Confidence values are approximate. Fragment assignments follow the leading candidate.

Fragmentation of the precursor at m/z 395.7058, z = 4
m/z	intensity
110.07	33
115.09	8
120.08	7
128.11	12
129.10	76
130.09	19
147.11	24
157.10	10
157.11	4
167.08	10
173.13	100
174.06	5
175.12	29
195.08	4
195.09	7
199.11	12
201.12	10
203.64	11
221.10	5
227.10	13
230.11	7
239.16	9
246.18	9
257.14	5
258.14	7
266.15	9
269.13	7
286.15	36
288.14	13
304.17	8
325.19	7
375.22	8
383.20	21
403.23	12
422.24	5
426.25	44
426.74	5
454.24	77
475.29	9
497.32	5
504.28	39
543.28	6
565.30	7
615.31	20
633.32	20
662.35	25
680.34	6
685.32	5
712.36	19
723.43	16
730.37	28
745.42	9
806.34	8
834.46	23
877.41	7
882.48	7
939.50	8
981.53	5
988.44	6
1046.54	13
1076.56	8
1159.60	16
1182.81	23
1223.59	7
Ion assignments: y1 147.11 | y2 246.18 | y4 475.29 | y8 745.42 | y9 882.48 | y10 939.50 | y11 1076.56 | y12 1223.59 | b2 201.12 | b3 258.14 | y1-H2O 129.10 | y1-NH3 130.09 | y12-CH4SO 1159.60 | b11-H2O 988.44 | a2 173.13 | immonium H 110.07
Proposed peptides: {"SIGVM[+15.9949]HGHGGGVTQVK": "99%"}
Modifications: oxidation on M5
Monoisotopic mass: 1578.7937 Da
Share of listed intensity explained: 34%
Bond coverage: 10 of 15
Observed mass: 1578.794 Da
Stretches of unproven order: S1-I2, G9-V12, T13-Q14

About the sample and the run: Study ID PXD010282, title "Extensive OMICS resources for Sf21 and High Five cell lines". Species listed for the study: Spodoptera frugiperda and Trichoplusia ni. Sample details: strain: Sf21; material: cells; extract: tryptic peptides, high pH reversed-phase prefractionated; method: MaxQuant Andromeda peak list, HCD FTMS. Proteolysis: trypsin. Fragment m/z values are singly charged equivalents where a charge could be assigned, and as recorded otherwise.